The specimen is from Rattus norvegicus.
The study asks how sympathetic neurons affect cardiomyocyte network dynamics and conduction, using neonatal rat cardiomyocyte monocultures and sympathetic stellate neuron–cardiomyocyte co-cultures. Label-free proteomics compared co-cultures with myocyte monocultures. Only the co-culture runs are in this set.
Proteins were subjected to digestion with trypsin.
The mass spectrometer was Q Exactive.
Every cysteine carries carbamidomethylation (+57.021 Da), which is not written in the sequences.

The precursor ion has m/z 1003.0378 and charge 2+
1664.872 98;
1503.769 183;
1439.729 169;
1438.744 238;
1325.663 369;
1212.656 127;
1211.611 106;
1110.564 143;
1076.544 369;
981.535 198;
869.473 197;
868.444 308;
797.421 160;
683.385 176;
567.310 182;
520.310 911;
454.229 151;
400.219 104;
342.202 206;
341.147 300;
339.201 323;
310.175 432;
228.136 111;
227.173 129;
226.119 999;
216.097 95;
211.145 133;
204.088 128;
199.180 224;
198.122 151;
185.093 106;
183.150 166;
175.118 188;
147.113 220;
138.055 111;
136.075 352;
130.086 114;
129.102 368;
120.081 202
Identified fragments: 226.119 = int(PQ); 520.310 = y4; 310.175 = y2; 1325.663 = y11; 129.102 = y1-H2O; 136.075 = imm(Y); 339.201 = int(PQI); 868.444 = y7; 1438.744 = y12; 199.180 = a2; 147.113 = y1; 342.202 = b3; 981.535 = y8; 567.310 = b5; 683.385 = y5; 797.421 = y6; 454.229 = int(LDPQ); 198.122 = int(PQ-CO); 1110.564 = y9; 227.173 = b2; 130.086 = y1-NH3; 1211.611 = y10; 216.097 = int(NT)
Ranking:
#1 LLDPQINTEIANYPIYK (confident, 99%)
Calculated monoisotopic mass: 2004.0568 Da
Error: +2.1 ppm
Explained intensity: 71%
Bonds covered: 13 of 16